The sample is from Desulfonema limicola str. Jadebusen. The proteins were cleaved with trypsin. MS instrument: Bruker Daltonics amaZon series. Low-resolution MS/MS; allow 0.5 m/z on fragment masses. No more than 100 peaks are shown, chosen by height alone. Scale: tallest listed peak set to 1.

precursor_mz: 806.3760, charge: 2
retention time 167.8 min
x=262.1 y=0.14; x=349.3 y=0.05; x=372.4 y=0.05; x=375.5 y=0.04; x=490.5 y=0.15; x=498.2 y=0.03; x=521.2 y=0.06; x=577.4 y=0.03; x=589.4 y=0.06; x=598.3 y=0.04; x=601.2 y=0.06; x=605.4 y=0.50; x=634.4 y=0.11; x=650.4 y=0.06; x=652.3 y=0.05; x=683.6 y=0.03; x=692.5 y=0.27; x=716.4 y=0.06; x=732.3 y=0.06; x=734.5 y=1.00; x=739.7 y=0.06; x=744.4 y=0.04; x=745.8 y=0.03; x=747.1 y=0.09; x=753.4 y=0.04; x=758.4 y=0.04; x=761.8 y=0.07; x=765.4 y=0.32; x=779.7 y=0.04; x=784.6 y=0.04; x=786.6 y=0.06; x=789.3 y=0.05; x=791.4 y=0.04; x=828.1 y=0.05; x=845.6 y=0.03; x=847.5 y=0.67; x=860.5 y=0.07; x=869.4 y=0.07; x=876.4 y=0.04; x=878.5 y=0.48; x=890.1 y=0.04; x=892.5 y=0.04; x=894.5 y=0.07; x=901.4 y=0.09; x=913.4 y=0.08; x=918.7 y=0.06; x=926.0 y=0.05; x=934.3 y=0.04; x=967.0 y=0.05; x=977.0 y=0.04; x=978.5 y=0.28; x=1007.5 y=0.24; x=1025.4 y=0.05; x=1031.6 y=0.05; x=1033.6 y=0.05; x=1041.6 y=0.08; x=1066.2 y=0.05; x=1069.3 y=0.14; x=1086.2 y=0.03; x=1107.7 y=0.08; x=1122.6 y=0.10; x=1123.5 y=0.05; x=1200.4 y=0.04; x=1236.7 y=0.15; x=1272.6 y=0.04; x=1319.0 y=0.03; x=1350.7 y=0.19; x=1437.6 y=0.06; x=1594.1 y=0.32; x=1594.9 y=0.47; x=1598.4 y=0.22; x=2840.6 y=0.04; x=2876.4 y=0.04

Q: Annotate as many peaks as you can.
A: y2 262.1; y3 375.5; y4 490.5; y5 605.4; b5 634.4; y11-18(2+) 683.6; y11(2+) 692.5; y6-18 716.4; y6 734.5; b6 765.4; y7 847.5; b7-18 860.5; b7 878.5; y8 978.5; b8 1007.5; y9 1107.7; b9 1122.6; b9 M+1 1123.5; y10 1236.7; b11 1350.7; b12 1437.6

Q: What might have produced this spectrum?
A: IDFEEMIEDDLSR - firm, 99%